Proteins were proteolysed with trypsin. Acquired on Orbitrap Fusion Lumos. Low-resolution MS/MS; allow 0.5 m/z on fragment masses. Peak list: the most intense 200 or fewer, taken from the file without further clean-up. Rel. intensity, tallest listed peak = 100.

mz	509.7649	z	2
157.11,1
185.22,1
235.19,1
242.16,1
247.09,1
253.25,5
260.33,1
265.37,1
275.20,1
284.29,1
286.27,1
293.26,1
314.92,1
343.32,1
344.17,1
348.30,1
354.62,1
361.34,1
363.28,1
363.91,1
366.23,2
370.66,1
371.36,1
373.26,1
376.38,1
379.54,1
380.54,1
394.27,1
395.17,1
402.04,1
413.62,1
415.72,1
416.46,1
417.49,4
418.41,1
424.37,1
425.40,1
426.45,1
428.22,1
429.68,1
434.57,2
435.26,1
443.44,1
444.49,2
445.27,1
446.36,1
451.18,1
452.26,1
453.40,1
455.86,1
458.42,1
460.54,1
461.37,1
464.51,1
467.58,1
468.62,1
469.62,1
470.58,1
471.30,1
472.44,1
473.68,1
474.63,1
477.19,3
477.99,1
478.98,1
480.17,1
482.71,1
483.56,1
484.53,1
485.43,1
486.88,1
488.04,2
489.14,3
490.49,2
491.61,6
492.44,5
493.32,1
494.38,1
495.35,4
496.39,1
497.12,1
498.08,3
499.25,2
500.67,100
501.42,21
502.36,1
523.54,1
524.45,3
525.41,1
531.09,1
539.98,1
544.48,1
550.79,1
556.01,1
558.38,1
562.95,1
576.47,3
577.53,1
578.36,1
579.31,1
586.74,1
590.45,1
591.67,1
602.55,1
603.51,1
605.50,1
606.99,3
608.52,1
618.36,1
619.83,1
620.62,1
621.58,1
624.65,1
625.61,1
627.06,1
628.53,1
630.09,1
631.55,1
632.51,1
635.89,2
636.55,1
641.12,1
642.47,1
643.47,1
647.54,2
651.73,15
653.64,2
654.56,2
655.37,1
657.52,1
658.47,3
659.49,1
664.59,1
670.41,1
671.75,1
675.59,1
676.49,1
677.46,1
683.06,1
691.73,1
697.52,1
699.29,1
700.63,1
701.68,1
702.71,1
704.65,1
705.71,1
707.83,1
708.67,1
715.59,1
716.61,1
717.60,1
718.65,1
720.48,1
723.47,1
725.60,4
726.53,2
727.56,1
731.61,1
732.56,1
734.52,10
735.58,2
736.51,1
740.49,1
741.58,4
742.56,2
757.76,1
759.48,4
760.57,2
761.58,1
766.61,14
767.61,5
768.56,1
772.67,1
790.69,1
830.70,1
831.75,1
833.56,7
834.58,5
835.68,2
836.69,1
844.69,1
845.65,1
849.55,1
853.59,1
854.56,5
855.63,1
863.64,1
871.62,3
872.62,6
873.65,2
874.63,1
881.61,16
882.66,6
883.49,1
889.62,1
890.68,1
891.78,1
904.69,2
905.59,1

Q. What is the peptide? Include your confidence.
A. HDLEYTLK, probability 99%

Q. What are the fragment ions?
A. 253.25 [b2] | 495.35 [b4] | 496.39 [b4 isotope] | 500.67 [precursor-H2O²⁺] | 524.45 [y4] | 525.41 [y4 isotope] | 658.47 [b5] | 659.49 [b5 isotope] | 741.58 [b6-H2O] | 742.56 [b6-H2O isotope] | 759.48 [b6] | 760.57 [b6 isotope] | 766.61 [y6] | 767.61 [y6 isotope] | 854.56 [b7-H2O] | 855.63 [b7-H2O isotope] | 872.62 [b7] | 873.65 [b7 isotope] | 881.61 [y7] | 882.66 [y7 isotope]

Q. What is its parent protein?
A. Uncharacterized protein (SELMODRAFT_141946, D8QWX3), residues 61 to 68.

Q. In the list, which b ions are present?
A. b2, b4, b5, b6 and b7.

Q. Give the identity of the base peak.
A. The signal at m/z 500.67 is annotated precursor-H2O²⁺: the whole peptide after loss of water.

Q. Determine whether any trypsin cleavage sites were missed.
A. No missed cleavages.